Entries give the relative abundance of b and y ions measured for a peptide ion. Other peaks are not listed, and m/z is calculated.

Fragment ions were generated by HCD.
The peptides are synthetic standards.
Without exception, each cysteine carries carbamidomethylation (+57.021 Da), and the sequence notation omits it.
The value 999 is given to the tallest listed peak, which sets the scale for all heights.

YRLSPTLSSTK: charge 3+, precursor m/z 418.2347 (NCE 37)
147.11	320	y1
248.16	340	y2
260.65	60	b4++
309.17	50	b5++
320.17	360	b2
335.19	270	y3
359.70	10	b6++
367.21	20	y7++
422.22	589	y4
433.26	150	b3
503.27	100	b9++
520.29	999	b4
535.31	270	y5
617.34	20	b5
636.36	130	y6
718.39	140	b6
733.41	20	y7

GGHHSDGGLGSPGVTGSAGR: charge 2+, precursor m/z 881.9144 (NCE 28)
232.14	46	y2
252.11	253	b3
389.17	448	b4
447.23	57	y5
476.20	149	b5
548.28	161	y6
591.23	459	b6
648.25	46	b7
705.27	57	b8
756.36	999	y17++
801.42	597	y9
818.35	253	b9
824.89	712	y18++
875.38	126	b10
888.45	161	y10
945.47	368	y11
962.41	287	b11
1115.58	46	y13
1172.60	494	y14
1215.55	80	b14
1287.63	184	y15
1374.66	379	y16
1511.72	80	y17

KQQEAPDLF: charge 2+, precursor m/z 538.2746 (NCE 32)
166.09	639	y1
257.16	40	b2
279.17	130	y2
385.22	90	b3
491.25	110	y4
514.26	100	b4
585.30	460	b5
797.38	999	b7
910.46	280	b8

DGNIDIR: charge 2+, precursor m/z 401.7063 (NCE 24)
173.06	210	b2
175.12	539	y1
258.66	30	y4++
287.10	350	b3
288.20	999	y2
315.68	50	y5++
400.18	50	b4
403.23	909	y3
515.21	30	b5
516.31	350	y4
630.36	270	y5
687.38	160	y6